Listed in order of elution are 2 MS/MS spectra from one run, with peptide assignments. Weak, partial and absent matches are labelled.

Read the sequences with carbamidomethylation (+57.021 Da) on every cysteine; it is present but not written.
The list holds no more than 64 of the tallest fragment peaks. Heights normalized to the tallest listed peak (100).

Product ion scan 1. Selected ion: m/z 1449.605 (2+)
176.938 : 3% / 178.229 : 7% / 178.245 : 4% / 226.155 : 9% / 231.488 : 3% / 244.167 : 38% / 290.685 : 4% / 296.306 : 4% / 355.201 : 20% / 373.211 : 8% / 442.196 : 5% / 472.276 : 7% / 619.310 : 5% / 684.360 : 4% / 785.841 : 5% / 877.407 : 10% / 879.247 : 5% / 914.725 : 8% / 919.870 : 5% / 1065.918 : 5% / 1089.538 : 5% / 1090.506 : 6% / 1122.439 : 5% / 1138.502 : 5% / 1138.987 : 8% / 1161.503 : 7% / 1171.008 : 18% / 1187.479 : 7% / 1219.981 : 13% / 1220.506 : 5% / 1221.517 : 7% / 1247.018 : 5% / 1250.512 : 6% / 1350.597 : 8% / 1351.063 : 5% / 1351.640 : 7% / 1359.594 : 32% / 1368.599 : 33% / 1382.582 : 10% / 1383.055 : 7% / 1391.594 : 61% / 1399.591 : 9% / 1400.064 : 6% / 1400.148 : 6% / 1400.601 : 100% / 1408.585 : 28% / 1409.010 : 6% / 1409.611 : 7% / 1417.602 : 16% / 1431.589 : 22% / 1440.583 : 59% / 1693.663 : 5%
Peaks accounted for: 244.167 -> y2 | 373.211 -> y3 | 472.276 -> y4 | 619.310 -> y5 | 877.407 -> y7 | 1250.512 -> y10 | 919.870 -> y15 2+ | 226.155 -> y2-H2O | 355.201 -> y3-H2O | 684.360 -> y6-CH4SO | 1065.918 -> y18-NH3 2+ | 1122.439 -> y19-NH3 2+ | 1171.008 -> y20-NH3 2+ | 442.196 -> b4-H3PO4 | 1089.538 -> b10-H3PO4 | 1440.583 -> p-NH3 2+
Match: ETQT(ph)PLATHQSEEDEEDEEM(ox)VEPK at M+1
How sure: 0.45
Competing matches: ETQTPLATHQS(ph)EEDEEDEEM(ox)VEPK at M+1, 0.15; ETQTPLAT(ph)HQSEEDEEDEEM(ox)VEPK at M+1, 0.15; ET(ph)QTPLATHQSEEDEEDEEM(ox)VEPK at M+1, 0.10
These differ only in where the modification sits.

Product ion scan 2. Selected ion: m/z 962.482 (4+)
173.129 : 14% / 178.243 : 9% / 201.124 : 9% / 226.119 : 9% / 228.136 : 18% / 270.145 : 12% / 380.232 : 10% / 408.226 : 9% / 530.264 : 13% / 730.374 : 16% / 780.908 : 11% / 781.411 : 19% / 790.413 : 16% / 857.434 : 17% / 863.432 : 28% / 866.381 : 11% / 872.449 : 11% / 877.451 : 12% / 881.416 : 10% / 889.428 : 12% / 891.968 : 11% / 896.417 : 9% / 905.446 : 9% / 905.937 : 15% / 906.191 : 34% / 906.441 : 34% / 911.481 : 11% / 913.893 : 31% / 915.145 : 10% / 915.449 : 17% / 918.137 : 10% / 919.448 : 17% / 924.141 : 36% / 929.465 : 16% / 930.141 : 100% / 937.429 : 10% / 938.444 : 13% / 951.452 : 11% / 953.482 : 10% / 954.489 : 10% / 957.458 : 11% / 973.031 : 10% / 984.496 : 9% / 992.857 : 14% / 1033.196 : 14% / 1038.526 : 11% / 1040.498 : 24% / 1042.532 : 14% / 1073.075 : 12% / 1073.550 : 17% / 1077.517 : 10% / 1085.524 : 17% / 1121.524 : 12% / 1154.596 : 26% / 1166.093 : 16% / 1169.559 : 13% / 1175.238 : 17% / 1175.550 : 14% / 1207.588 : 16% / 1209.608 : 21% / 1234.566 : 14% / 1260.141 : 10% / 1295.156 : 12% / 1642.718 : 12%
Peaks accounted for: 790.413 -> y7 | 953.482 -> y8 | 1040.498 -> y9 | 780.908 -> y15 2+ | 915.449 -> y36 4+ | 866.381 -> b8 | 919.448 -> b18-H2O 2+ | 957.458 -> p-H2O 4+ | 781.411 -> y15 2+ 13C | 954.489 -> y8 13C
Match: VSRS(ph)LDGAPIGVVDQSPPGEGSVPGPGVISYTTIQDGR at M+2
How sure: 0.25
Competing matches: VS(ph)RSLDGAPIGVVDQSPPGEGSVPGPGVISYTTIQDGR at M+2, 0.20; VSRSLDGAPIGVVDQS(ph)PPGEGSVPGPGVISYTTIQDGR at M+2, 0.05
These differ only in where the modification sits.

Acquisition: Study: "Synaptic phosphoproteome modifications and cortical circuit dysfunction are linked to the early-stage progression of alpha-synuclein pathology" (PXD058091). The sample analysed here came from Mus musculus. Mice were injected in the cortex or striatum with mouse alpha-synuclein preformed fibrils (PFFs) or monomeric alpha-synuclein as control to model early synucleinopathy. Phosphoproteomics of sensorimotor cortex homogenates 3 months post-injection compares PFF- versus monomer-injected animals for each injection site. Experimental condition: strain: C57; material: sensorimotor cortex homogenate; treatment: alpha-synuclein preformed fibrils; time: 3 months post-injection; extract: phosphopeptide enrichment (PolyMAC). Protein cleavage by trypsin. Note that the data were acquired on Orbitrap Fusion Lumos with HCD fragmentation.